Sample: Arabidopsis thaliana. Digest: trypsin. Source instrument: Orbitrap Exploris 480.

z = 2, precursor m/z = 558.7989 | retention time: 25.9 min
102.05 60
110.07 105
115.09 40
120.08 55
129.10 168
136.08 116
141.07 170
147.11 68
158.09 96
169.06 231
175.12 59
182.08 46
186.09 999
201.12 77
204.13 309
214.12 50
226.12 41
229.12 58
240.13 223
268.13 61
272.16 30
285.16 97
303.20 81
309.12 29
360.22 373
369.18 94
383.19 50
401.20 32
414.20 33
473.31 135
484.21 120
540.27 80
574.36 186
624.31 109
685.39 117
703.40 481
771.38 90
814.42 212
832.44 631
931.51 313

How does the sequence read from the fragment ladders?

The precursor is at m/z 558.7989, its charge is 2+, and its neutral mass is 1115.583 Da.

y ions, from the C-terminus, starting at water plus a proton (19.018):
y1 147.11: +128.09 = K
y2 204.13: +57.02 = G
y3 303.20: +99.07 = V
y4 360.22: +57.02 = G
y5 473.31: +113.09 = L/I
y6 574.36: +101.05 = T
y7 703.40: +129.04 = E
y8 832.44: +129.04 = E
y9 931.51: +99.07 = V
Going from the last y ion to the whole peptide (MH+): 185.08 = perhaps A + N, or G + Q (order unknown)

b ions in order from the N-terminus, measured from a proton (1.007):
b 285.16: +284.15 = perhaps Q + R (order unknown)
b 414.20: +129.04 = E

Sequence with mass gaps: [gap 185.08]VEETLGVGK. Each L may be isoleucine.

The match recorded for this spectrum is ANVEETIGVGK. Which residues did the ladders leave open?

185.08 Da is AN, whose residues add up to 185.080.
Its calculated mass is 1115.582 Da, and the precursor gives 1115.583.

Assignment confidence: 99%
Interpreted peaks: 147.11 y1, 204.13 y2, 303.20 y3, 360.22 y4, 473.31 y5, 574.36 y6, 703.40 y7, 832.44 y8, 931.51 y9, 285.16 b3, 414.20 b4, 685.39 y7-H2O, 814.42 y8-H2O, 169.06 b2-NH3, 268.13 b3-NH3, 158.09 a2, 201.12 VE-CO internal, 214.12 NV internal, 229.12 VE internal, 272.16 TIG internal, 401.20 ETIG internal, 102.05 E immonium